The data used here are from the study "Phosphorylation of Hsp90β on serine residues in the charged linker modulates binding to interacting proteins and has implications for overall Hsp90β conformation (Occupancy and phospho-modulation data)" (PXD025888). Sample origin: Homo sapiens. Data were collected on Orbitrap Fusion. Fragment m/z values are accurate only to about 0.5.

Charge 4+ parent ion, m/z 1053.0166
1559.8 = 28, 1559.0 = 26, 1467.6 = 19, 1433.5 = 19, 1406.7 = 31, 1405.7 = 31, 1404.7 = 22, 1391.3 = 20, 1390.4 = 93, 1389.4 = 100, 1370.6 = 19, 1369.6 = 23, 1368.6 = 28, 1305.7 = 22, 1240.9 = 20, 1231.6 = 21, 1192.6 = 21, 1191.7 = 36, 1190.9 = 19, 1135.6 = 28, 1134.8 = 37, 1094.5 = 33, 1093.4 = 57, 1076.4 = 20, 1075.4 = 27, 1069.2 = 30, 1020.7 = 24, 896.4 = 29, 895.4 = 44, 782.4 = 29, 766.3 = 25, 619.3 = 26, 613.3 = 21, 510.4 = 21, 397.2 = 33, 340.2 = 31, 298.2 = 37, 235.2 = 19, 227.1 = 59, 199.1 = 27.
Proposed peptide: unassigned